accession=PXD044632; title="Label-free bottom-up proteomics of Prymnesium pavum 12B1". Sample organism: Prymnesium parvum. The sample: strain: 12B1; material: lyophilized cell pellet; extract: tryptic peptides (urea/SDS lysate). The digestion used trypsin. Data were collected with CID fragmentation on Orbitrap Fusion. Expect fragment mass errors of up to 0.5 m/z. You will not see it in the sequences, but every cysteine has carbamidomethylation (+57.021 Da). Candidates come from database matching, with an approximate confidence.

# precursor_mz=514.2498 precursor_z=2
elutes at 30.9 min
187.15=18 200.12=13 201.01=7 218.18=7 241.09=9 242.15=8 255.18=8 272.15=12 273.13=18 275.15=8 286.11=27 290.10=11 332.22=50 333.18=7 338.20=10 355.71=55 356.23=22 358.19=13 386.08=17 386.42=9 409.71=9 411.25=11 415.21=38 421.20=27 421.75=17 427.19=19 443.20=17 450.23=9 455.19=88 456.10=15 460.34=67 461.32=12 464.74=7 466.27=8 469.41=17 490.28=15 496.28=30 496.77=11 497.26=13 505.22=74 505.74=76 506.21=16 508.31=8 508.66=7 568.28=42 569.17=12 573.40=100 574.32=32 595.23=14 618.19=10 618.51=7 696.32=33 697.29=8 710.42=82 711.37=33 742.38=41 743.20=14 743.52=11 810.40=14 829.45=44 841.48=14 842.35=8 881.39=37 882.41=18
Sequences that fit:
1. (fo)-ASMHLQGGAK	90%
Modifications: formylation on the N-terminus
Monoisotopic mass: 1026.4917 Da
Error: -6.4 ppm
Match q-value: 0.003
Measured neutral mass: 1026.485 Da
Peak identities: 573.40 [y6] | 455.19 [b4] | 710.42 [y7] | 505.74 [precursor-18(2+)] | 460.34 [y5] | 355.71 [y7(2+)] | 332.22 [y4] | 568.28 [b5] | 881.39 [b9] | 696.32 [b6] | 711.37 [y7 M+1] | 574.32 [y6 M+1] | 421.20 [y8(2+)] | 427.19 [a4] | 187.15 [b2] | 882.41 [b9 M+1] | 443.20 [y5-17] | 456.10 [b4 M+1] | 841.48 [y8] | 810.40 [b8] | 200.12 [y2-18] | 461.32 [y5 M+1] | 569.17 [b5 M+1] | 290.10 [a3] | 842.35 [y8 M+1] | 697.29 [b6 M+1] | 275.15 [y3] | 464.74 [y9(2+)] | 218.18 [y2]